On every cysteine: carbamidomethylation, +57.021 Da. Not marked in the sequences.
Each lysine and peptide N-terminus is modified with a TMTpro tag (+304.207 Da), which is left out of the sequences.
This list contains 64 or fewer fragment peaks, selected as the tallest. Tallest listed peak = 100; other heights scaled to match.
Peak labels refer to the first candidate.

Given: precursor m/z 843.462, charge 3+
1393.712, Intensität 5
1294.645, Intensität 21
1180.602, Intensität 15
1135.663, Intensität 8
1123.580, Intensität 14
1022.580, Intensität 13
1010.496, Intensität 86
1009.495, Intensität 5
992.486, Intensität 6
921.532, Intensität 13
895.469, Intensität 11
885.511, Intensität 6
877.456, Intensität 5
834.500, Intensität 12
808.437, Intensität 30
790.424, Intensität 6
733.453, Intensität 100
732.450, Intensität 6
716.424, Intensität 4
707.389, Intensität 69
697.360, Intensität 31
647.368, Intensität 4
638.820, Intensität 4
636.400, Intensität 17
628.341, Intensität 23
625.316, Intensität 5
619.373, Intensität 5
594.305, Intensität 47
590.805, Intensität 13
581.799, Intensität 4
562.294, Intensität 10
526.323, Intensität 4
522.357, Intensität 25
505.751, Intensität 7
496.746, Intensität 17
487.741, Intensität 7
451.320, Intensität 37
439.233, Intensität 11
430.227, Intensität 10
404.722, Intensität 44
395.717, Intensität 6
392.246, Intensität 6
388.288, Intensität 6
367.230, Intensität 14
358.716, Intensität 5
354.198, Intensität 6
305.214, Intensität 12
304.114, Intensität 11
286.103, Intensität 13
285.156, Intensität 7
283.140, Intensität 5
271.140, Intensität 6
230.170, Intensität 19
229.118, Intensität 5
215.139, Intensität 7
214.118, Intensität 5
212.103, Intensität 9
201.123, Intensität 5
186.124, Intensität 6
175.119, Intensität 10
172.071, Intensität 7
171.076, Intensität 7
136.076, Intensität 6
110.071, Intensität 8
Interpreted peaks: 172.071 (GN internal) | 186.124 (NV-CO internal) | 201.123 (DI-CO internal) | 212.103 (PN internal) | 214.118 (NV internal) | 215.139 (IT internal) | 229.118 (DI internal) | 271.140 (GNV internal) | 283.140 (PNA internal) | 285.156 (LGN internal) | 286.103 (TSD-H2O internal) | 304.114 (TSD internal) | 305.214 (tag ion) | 358.716 (y4-NH3++) | 367.230 (y4++) | 392.246 (b1+) | 451.320 (y1+) | 522.357 (y2+) | 594.305 (b3+) | 619.373 (y3-NH3+) | 636.400 (y3+) | 707.389 (b4+) | 716.424 (y4-NH3+) | 733.453 (y4+) | 790.424 (b5-H2O+) | 808.437 (b5+) | 834.500 (y5+) | 877.456 (b6-H2O+) | 895.469 (b6+) | 921.532 (y6+) | 992.486 (b7-H2O+) | 1010.496 (b7+) | 1022.580 (y7+) | 1123.580 (b8+) | 1135.663 (y8+) | 1180.602 (b9+) | 1294.645 (b10+) | 1393.712 (b11+)
Match: SSDITSDLGNVLTSTPNAK
Conf.: confident, 99%
Modified residues: only the fixed ones | Chemical formula: C95[13C]14H184N24[15N]4O39 | Theoretical neutral mass: 2527.3627 Da | Intensity explained: 71% | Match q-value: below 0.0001 | Observed mass: 2527.364 Da | Order not fixed by the main ion series: S2-D3

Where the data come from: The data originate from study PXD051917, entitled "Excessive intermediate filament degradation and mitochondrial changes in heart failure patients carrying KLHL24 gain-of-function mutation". In terms of species, the sample is from Homo sapiens. enzyme=trypsin. Instrument used: Orbitrap Exploris 480. Fragmentation used: HCD.